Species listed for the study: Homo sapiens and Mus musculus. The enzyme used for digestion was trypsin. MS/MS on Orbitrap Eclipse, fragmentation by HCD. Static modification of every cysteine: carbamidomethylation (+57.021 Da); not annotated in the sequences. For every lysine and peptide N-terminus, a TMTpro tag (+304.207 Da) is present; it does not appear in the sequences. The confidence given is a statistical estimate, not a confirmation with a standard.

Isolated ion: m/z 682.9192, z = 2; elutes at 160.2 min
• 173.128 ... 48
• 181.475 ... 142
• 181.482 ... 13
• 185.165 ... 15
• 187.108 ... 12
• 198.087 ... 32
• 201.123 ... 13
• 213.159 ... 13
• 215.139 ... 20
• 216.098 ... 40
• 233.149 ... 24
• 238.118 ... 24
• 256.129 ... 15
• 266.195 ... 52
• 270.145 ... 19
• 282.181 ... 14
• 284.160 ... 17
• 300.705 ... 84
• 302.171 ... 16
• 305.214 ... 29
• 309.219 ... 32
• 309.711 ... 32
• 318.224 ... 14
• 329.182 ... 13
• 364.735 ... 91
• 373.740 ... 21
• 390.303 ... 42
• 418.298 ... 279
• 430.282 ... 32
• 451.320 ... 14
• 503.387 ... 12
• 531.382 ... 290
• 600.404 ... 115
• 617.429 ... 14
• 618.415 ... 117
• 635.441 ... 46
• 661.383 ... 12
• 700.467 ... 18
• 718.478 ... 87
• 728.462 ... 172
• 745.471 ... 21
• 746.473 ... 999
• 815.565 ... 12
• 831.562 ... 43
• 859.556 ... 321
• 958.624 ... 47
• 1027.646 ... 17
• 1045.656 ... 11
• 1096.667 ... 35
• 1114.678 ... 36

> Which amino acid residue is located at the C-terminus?
Threonine [T].

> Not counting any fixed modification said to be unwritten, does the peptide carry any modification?
No reportable modification.

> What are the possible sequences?
LISQIVSSIT
Assignment confidence: secure
Competing matches: n/a

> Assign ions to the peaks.
y(2) 233.149, b(1) 418.298, b(2) 531.382, b(3) 618.415, b(4) 746.473, b(5) 859.556, b(6) 958.624, b(7) 1045.656, y(2)-H2O 215.139, y(3)-H2O 302.171, b(3)-H2O 600.404, b(4)-H2O 728.462, b(7)-H2O 1027.646, b(8)-H2O 1114.678, a(1) 390.303, a(2) 503.387, a(4) 718.478, a(5) 831.562, int IS-CO 173.128, int IV-CO 185.165, int VS 187.108, int SQ-H2O 198.087, int IS 201.123, int IV 213.159, int SQ 216.098, int ISQ 329.182, cleaved tag 305.214

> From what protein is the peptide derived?
Tubulin alpha-1B chain (TUBA1B, P68363, Homo sapiens), residues 230 to 239 (other genes whose proteins hold it: 7).

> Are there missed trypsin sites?
None present.